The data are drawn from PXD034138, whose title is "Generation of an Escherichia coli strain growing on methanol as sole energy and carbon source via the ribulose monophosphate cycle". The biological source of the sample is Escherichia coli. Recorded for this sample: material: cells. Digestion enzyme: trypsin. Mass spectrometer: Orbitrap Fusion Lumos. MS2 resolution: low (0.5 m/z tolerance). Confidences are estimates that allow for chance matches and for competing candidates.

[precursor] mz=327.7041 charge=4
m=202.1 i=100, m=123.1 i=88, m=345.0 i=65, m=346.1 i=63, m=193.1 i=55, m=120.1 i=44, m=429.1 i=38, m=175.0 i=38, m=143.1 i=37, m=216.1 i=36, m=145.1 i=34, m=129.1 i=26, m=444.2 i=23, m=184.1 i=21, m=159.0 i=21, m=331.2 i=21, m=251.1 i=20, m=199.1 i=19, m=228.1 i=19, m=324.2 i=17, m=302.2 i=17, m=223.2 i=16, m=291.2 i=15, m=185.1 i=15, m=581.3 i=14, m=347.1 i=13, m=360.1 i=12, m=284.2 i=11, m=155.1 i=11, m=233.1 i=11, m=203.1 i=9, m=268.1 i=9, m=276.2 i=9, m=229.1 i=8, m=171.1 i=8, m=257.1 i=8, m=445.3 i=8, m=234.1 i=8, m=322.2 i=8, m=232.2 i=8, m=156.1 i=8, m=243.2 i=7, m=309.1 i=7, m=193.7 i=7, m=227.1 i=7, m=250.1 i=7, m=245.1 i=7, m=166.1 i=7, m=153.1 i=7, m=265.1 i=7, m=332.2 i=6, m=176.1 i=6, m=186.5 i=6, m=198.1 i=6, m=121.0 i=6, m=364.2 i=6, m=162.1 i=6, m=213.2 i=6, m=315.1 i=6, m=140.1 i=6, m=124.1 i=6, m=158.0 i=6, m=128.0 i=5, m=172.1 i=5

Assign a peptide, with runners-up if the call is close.
FKAPGLLHIVGR
Confidence in the match: confident

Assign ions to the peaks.
| m/z | ion |
|---|---|
| 175.0 | y1+ |
| 232.2 | y2+ |
| 331.2 | y3+ |
| 581.3 | y5+ |
| 291.2 | y5++ |
| 345.0 | y10+++ |
| 276.2 | b2+ |
| 251.1 | b5++ |
| 364.2 | b7++ |
| 158.0 | y1-NH3+ |
| 444.2 | y4+ or b4+ |
| 120.1 | immonium F |

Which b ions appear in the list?
b2, b5 and b7.

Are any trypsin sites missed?
1, namely after K2.